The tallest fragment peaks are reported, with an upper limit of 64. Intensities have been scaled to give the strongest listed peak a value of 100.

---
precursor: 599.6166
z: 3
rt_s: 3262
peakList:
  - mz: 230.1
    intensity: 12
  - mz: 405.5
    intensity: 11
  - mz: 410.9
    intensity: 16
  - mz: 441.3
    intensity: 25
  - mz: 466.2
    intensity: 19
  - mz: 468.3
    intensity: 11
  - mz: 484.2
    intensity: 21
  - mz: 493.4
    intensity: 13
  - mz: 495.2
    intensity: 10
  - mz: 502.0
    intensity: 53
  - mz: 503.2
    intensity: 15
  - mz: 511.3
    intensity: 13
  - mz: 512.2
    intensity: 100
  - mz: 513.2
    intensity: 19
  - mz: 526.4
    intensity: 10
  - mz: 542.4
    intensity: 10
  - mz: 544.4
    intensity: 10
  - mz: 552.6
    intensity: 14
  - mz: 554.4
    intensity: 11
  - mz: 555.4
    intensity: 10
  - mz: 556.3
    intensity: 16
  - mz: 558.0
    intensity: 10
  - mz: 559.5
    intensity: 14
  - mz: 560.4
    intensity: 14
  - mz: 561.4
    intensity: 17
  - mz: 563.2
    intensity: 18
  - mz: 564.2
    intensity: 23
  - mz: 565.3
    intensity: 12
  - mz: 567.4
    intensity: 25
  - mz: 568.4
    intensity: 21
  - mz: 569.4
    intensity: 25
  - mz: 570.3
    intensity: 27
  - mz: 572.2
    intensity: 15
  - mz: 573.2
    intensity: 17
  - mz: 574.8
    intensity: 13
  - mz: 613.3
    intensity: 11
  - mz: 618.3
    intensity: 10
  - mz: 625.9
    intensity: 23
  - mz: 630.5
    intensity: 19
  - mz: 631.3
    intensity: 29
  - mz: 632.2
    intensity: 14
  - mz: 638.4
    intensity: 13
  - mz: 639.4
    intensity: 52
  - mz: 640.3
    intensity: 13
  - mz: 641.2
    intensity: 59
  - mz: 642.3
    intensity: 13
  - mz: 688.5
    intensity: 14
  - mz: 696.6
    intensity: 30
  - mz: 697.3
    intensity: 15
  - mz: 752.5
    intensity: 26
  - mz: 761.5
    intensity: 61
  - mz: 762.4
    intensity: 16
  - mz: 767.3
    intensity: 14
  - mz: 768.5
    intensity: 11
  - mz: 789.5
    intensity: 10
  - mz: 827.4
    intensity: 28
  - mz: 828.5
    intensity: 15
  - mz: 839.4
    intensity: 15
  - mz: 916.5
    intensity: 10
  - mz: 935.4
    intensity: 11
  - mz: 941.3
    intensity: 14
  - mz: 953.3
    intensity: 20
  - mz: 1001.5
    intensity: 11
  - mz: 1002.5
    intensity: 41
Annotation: {"441.3": "y3", "512.2": "y4", "641.2": "y5", "827.4": "y6", "941.3": "y7", "574.8": "y9(2+)", "639.4": "y10(2+)", "761.5": "y12(2+)", "631.3": "b5-18", "767.3": "b6-18", "502.0": "b4-18 or y12-18(3+)", "513.2": "y4 isotope", "632.2": "b5-18 isotope", "642.3": "y5 isotope", "828.5": "y6 isotope"}
Candidate peptides:
- QFEDEK[+8.0142]ANWEAQQR[+10.0083]: high, 99%
PTMs: a heavy SILAC label on K6 and a heavy SILAC label on R14
Elemental formula: C64[13C]12H111N17[15N]6O27
Mass error: +2.0 ppm
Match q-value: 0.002
From protein: Septin-7 (SEPTIN7, Q16181)
Location: 403-416
Observed mass: 1795.828 Da

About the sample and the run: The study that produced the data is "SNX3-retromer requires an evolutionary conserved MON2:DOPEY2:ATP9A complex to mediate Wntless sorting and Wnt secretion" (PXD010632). The sample analysed here came from Homo sapiens. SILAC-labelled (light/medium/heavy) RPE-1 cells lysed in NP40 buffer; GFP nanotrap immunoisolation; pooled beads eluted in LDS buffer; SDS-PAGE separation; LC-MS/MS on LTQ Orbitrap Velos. Sample details: strain: RPE-1; material: cell lysate; extract: GFP nanotrap immunoprecipitation; silac channels: GFP (light), GFP-SNX3 (medium), GFP-SNX12 (heavy). The proteins were cleaved with trypsin. Acquired on LTQ Orbitrap Velos with CID. Fragment m/z values are accurate only to about 0.5.